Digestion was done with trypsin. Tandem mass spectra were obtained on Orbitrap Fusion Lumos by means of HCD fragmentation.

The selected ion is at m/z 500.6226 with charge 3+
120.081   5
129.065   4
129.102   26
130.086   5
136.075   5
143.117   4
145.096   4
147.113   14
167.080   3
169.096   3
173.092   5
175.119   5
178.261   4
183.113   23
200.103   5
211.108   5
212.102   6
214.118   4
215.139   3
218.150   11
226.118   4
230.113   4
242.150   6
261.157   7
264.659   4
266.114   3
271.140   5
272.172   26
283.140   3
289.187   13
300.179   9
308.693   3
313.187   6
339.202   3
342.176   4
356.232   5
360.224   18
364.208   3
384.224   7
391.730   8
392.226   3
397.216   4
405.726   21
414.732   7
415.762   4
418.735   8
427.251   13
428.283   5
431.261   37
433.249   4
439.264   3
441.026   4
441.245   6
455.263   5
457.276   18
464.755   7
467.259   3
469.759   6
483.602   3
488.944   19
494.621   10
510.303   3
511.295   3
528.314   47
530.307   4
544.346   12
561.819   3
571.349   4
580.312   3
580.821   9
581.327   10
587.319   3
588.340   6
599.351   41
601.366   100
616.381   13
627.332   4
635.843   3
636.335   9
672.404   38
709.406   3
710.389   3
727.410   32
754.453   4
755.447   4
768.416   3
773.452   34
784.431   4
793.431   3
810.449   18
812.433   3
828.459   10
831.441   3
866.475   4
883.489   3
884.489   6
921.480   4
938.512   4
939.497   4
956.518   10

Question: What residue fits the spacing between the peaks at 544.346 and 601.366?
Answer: A residue mass of 57.021, that of glycine (G), matches the observed gap of 57.020.

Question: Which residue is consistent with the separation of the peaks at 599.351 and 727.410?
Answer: The interval measures 128.059 and matches glutamine (Q), residue mass 128.059.

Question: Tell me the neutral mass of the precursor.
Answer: Neutral mass = 3 × (m/z − 1.00728) = 1498.846 Da.

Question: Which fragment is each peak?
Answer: y1 +K 147.11, y2 +A 218.15, y3 +A 289.19, y3++ 145.10, y4 +A 360.22, y5 +A 431.26, y6 +I 544.35, y7 +G 601.37, y8 +A 672.40, y9 +T 773.45, b5 457.28, b6 +A 528.31, b6++ 264.66, b7 +A 599.35, b7++ 300.18, b8 +Q 727.41, b8++ 364.21, b9 +T 828.46, b9++ 414.73, b11 +AG 956.52, y1-H2O 129.10, y1-NH3 130.09, y9-H2O 755.45, y10-NH3 884.49, b2-NH3 169.10, b5-H2O 439.26, b6-H2O 510.30, b8-H2O 709.41, b8-NH3 710.39, b9-H2O 810.45, b9-H2O++ 405.73, b10-H2O++ 441.25, b11-H2O 938.51, b11-NH3 939.50, b11-H2O++ 469.76, b13-H2O++ 561.82, precursor-H2O+++ 494.62, int. AG 129.07, int. TA 173.09, int. AQ 200.10, int. QT-H2O 212.10, int. AAA 214.12, int. QT 230.11, int. GIA 242.15, int. AAQ 271.14, int. GIAA 313.19, int. IAAQ 384.22

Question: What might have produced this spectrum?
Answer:
- KGTGIAAQTAGIAAAAK (99%)

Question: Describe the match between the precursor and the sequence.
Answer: Referenced to the computed m/z of 500.6229, the error is -0.5 ppm.

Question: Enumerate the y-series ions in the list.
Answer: y1, y2, y3, y4, y5, y6, y7, y8 and y9.